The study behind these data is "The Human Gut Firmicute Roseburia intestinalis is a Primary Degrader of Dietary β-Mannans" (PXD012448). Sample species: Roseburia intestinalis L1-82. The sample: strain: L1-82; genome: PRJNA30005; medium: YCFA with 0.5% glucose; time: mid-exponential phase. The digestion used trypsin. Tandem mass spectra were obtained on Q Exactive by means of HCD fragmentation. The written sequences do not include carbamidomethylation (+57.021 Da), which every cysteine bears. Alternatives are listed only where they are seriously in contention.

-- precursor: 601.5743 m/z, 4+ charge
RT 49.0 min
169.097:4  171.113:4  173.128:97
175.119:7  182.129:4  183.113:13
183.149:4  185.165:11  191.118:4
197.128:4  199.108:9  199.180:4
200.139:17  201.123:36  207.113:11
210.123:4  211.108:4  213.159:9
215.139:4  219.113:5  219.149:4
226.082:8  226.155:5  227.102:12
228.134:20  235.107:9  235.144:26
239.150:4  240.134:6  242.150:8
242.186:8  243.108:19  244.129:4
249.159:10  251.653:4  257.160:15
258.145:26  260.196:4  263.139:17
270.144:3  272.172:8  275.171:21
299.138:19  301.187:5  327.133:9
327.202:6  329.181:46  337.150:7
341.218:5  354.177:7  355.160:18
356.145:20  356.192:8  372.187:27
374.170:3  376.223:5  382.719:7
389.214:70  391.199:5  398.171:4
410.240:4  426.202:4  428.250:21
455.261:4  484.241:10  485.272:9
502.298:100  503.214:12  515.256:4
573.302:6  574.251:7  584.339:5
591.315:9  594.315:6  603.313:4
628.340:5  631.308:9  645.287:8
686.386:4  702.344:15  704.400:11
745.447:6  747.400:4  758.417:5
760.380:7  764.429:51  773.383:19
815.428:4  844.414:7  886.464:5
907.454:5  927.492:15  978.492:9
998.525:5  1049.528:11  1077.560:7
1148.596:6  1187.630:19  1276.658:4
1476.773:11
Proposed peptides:
#1 SLQVYLKPEEFAAYYVINQK - 99%
Chemical formula: C114H171N25O32
Intensity explained: 79%
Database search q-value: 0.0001
Protein: Uncharacterized protein (RIL182_03480, C7G8B7)
Location: 154-173
Measured neutral mass: 2402.268 Da
Order taken from the database: S1-L2, K7-E10, F11-A12, Q19-K20
Peak assignments: 502.30 (y4), 173.13 (a2), 389.21 (y3), 764.43 (y6), 329.18 (b3), 201.12 (b2), 372.19 (y3-NH3), 258.15 (y2-NH3), 235.14 (int VY-CO), 428.25 (b4), 275.17 (y2), 356.15 (int PEE), 228.13 (int QV), 299.14 (int YY-CO), 1187.63 (b10), 243.11 (int NQ), 200.14 (int QV-CO), 263.14 (int VY), 927.49 (y7), 257.16 (y2-H2O), 183.11 (b2-H2O), 227.10 (int PE), 503.21 (int PEEF), 185.17 (int VI-CO), 207.11 (int AY-CO), 704.40 (b6), 1476.77 (b13), 484.24 (int KPEE), 485.27 (y4-NH3), 327.13 (int YY), 199.11 (int PE-CO), 235.11 (int AY), 213.16 (int VI), 591.32 (b5), 356.19 (int INQ), 242.15 (int LQ), 645.29 (int PEEFAA), 242.19 (int LK), 382.72 (y6++), 574.25 (int PEEFA), 327.20 (int VIN), 573.30 (b5-H2O), 594.32 (b10++), 391.20 (int QVY), 998.53 (y8), 301.19 (y5++), 376.22 (int VYL), 219.11 (int FA), 584.34 (y5-NH3), 341.22 (int LQV), 226.16 (int KP), 410.24 (b4-H2O), 251.65 (y4++), 398.17 (int AYY), 426.20 (int YYV), 686.39 (b6-H2O), 191.12 (int FA-CO), 747.40 (y6-NH3), 455.26 (int VINQ)